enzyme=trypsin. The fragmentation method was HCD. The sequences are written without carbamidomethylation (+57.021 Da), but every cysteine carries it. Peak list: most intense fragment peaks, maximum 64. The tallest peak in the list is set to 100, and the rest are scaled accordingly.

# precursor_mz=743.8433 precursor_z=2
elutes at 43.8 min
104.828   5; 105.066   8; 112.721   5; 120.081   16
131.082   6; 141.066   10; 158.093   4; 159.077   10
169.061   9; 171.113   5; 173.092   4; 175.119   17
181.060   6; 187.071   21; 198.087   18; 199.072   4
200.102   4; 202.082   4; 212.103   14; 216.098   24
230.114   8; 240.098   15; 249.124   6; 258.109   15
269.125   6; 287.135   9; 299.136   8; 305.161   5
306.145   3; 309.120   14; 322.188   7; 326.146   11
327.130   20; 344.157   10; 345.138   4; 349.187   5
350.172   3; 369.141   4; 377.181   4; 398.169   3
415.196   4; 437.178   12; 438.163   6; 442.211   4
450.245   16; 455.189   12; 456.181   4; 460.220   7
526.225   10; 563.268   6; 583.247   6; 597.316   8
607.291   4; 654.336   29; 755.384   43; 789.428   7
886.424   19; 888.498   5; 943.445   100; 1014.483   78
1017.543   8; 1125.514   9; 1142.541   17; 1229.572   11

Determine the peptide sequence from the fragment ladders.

Precursor neutral mass is 1485.672 Da (m/z 743.8433, charge state 2+).

y series, read from the C-terminus, starting from water plus a proton (19.018):
y1 175.119: +156.101 = R
y2 322.188: +147.069 = F
y? 450.245: +128.057 = perhaps Q, or A + G (order unknown)
y? 597.316: +147.071 = F
y? 654.336: +57.020 = G
y? 755.384: +101.048 = T
y? 886.424: +131.040 = M
y? 943.445: +57.021 = G
y? 1014.483: +71.038 = A
y? 1142.541: +128.058 = Q
y? 1229.572: +87.031 = S
Spacing between the final y ion and MH+: 257.11 = perhaps A + W, or E + Q (order unknown)

The b-ion series, read from the N-terminus, with a start of 1.007 (one proton):
b? 187.071: +186.064 = perhaps W, or A + D, or E + G (order unknown)
b? 258.109: +71.038 = A
b? 345.138: +87.029 = S

Combined: <186.064>ASQAGMTGF<128.057>FR. These steps give only the mass of each gap.

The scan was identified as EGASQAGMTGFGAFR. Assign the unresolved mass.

- EG: calculated 186.064, observed 186.064
- GA: calculated 128.059, observed 128.057
Whole peptide: calculated 1485.667 Da, measured 1485.672.

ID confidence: confident
Fragment matches:
m/z 175.119: y1
m/z 322.188: y2
m/z 450.245: y4
m/z 597.316: y5
m/z 654.336: y6
m/z 755.384: y7
m/z 886.424: y8
m/z 943.445: y9
m/z 1014.483: y10
m/z 1142.541: y11
m/z 1229.572: y12
m/z 187.071: b2
m/z 258.109: b3
m/z 345.138: b4
m/z 158.093: y1-NH3
m/z 305.161: y2-NH3
m/z 1125.514: y11-NH3
m/z 169.061: b2-H2O
m/z 240.098: b3-H2O
m/z 327.130: b4-H2O
m/z 455.189: b5-H2O
m/z 526.225: b6-H2O
m/z 583.247: b7-H2O
m/z 159.077: a2
m/z 230.114: a3
m/z 198.087: internal SQ-H2O
m/z 200.102: internal QA
m/z 216.098: internal SQ
m/z 269.125: internal ASQ-H2O
m/z 287.135: internal ASQ
m/z 306.145: internal TGF
m/z 344.157: internal GASQ
m/z 120.081: Imm-F